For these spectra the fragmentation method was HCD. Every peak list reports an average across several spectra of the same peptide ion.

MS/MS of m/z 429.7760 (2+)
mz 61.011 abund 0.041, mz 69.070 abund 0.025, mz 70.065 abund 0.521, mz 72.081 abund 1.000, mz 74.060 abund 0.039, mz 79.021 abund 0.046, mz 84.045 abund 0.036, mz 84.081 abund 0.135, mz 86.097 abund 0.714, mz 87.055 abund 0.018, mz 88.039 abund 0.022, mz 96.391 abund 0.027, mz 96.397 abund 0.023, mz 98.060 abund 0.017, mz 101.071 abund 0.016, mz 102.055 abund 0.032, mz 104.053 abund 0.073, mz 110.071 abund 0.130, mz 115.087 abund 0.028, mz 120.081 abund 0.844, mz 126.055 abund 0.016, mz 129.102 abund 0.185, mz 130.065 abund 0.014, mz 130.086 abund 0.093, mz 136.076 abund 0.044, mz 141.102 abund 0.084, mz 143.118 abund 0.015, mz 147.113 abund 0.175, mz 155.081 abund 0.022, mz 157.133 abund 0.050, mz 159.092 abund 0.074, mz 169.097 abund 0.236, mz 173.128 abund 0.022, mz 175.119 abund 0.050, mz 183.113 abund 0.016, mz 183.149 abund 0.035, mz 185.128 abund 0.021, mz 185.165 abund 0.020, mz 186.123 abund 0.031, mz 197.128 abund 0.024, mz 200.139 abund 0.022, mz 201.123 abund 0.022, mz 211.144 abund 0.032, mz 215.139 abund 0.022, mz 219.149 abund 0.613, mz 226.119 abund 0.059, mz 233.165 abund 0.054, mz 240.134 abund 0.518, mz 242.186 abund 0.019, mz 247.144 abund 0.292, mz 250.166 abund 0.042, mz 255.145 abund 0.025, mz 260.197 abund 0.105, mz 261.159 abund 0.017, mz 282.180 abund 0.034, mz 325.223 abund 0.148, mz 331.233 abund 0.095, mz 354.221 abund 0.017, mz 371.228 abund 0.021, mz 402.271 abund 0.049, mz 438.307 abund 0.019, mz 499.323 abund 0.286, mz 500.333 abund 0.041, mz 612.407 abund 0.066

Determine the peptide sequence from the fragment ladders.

Precursor m/z = 429.7760, charge = 2+, neutral mass = 857.537 Da.

y ladder, read from the C-terminal end, beginning with water plus a proton (19.018):
y1 147.113: +128.095 = K
y2 260.197: +113.084 = L/I
y3 331.233: +71.036 = A
y4 402.271: +71.038 = A
y5 499.323: +97.052 = P
y6 612.407: +113.084 = L/I
From: last y ion; to: whole peptide (MH+); difference: 246.14 = a gap that fits F + V (order open)

Combined: {246.14}LPAALK. These steps give only the mass of each gap. Any L could be I.

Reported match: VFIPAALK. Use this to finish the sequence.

Gap 246.14 -> VF (246.137)
Total: 857.537 Da calculated, 857.537 Da from the precursor.

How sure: 99%
Peak labels: imm(P) (70.065); imm(V) (72.081); imm(K-NH3) (84.081); imm(L/I) (86.097); imm(F) (120.081); y1-H2O (129.102); y1-NH3 (130.086); internal-PA-CO (141.102); y1 (147.113); internal-AL-CO (157.133); internal-PA (169.097); internal-IP-CO (183.149); internal-AL (185.128); internal-IP (211.144); a2 (219.149); internal-FI-CO (233.165); internal-PAA (240.134); y2-H2O (242.186); b2 (247.144); y5++ (250.166); y2 (260.197); internal-FI (261.159); internal-IPA (282.180); y3 (331.233); y4 (402.271); y5 (499.323); y5 isotope (500.333); y6 (612.407)